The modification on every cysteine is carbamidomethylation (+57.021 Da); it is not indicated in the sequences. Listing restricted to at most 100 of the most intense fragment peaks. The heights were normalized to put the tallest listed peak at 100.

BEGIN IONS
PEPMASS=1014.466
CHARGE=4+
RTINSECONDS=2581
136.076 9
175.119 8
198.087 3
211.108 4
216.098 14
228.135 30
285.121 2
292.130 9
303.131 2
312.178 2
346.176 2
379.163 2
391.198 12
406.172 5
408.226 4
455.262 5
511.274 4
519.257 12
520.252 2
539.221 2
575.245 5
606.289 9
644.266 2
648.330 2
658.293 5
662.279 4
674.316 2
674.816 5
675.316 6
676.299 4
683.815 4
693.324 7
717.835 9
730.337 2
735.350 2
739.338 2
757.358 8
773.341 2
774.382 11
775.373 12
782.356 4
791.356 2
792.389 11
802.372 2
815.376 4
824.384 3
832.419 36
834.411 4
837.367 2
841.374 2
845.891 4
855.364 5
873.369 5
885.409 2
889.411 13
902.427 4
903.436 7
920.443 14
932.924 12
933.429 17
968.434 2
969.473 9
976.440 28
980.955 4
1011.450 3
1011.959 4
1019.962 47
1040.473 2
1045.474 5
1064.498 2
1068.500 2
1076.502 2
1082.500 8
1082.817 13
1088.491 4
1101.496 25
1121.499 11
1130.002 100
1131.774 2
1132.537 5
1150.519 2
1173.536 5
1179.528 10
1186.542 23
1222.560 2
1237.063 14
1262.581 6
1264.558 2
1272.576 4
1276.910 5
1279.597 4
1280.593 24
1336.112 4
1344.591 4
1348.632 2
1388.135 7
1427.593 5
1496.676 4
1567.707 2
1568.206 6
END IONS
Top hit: LNYQSSVQGSSQSQSTLGYSSSSQQSSQYHPSHQAHR at M+1
Certainty: 0.90
PTMs: none | Elemental formula: C167H253N55O64 | Theoretical neutral mass: 4052.8233 Da | Matched intensity: 81% | Cleavages seen: 31 of 36 | Protein's organism: Homo sapiens | Measured neutral mass: 4053.835 Da (M+1 peak)
Interpreted peaks:
136.076 Y immonium
175.119 y1
198.087 internal-QS-H2O
211.108 b2-NH3
216.098 internal-QS
228.135 b2
285.121 internal-QSS-H2O
292.130 internal-YQ
303.131 internal-QSS
312.178 y2
379.163 internal-YQS
391.198 b3
406.172 internal-NYQ
511.274 y4
519.257 b4
606.289 b5
648.330 y5
674.316 y11(2+)
674.816 y11(2+) 13C
675.316 b6-H2O
676.299 b6-NH3
693.324 b6
717.835 y12(2+)
735.350 y6
773.341 y13-NH3(2+)
774.382 b7-H2O
775.373 b7-NH3
791.356 y21(3+)
792.389 b7
815.376 y7-NH3
832.419 y7
837.367 y14-NH3(2+)
845.891 y14(2+)
889.411 y15(2+)
902.427 b8-H2O
903.436 b8-NH3
920.443 b8
932.924 y16(2+)
933.429 y16(2+) 13C
968.434 y26(3+)
969.473 y8
976.440 y17(2+)
1011.450 y18-NH3(2+)
1011.959 y18-NH3(2+) 13C
1019.962 y18(2+)
1045.474 y29(3+)
1064.498 b10
1101.496 y19(2+)
1121.499 y20-NH3(2+)
1130.002 y20(2+)
1132.537 y9
1186.542 y21(2+)
1237.063 y22(2+)
1262.581 b12-NH3
1279.597 b12
1280.593 y23(2+)
1336.112 y24-NH3(2+)
1344.591 y24(2+)
1348.632 b13-H2O
1388.135 y25(2+)
1567.707 y29(2+)
1568.206 y29(2+) 13C

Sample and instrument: The analysed material came from Homo sapiens. Proteins were subjected to digestion with trypsin. Fragmentation was carried out by HCD.